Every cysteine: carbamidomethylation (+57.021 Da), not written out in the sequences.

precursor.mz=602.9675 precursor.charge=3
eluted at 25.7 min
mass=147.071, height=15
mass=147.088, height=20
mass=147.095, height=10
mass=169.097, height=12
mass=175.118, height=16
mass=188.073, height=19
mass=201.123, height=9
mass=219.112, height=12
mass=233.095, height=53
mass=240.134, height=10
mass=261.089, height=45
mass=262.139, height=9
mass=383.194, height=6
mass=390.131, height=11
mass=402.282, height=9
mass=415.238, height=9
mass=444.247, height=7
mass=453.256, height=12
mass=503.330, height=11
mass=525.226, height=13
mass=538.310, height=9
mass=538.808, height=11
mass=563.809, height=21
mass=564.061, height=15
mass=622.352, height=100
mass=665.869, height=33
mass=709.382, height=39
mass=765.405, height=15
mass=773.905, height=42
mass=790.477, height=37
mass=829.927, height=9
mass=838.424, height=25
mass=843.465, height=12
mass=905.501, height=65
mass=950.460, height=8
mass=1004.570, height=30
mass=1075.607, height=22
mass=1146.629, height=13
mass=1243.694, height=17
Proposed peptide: MEESSPAAVDSSLTVKR
ID confidence: very strong
Modifications: none
Formula: C74H127N21O29S
Monoisotopic mass: 1805.8829 Da
Error: -1.2 ppm
Explained intensity: 75%
Bonds covered: 12 of 16
Species: Mycolicibacterium smegmatis
Neutral mass: 1805.881 Da
Stretches of unproven order: P6-A7, S11-L13, V15-K16
Fragment annotation: 169.097 is int PA, 175.118 is y1, 201.123 is int SL, 233.095 is a2, 240.134 is int PAA, 261.089 is b2, 390.131 is b3, 402.282 is y3, 444.247 is y8-H2O++, 453.256 is y8++, 503.330 is y4, 538.310 is y10++, 538.808 is y10++ isotope, 622.352 is y12++, 665.869 is y13++, 709.382 is y14++, 773.905 is y15++, 790.477 is y7, 838.424 is y16++, 905.501 is y8, 1004.570 is y9, 1075.607 is y10, 1243.694 is y12

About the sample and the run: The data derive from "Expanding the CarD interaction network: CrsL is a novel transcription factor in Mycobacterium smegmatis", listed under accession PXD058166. Species sampled: Mycolicibacterium smegmatis. Experimental condition: material: cells; genotype: ApeB-FLAG; treatment: anhydrotetracycline induction; dose: 10 ng/mL anhydrotetracycline; time: stationary phase (24 h); medium: Middlebrook 7H9 with 0.2% glycerol and 0.05% Tween 80; extract: anti-FLAG immunoprecipitation eluate. Enzyme: trypsin. Note that the data were acquired on Orbitrap Fusion Lumos with HCD fragmentation.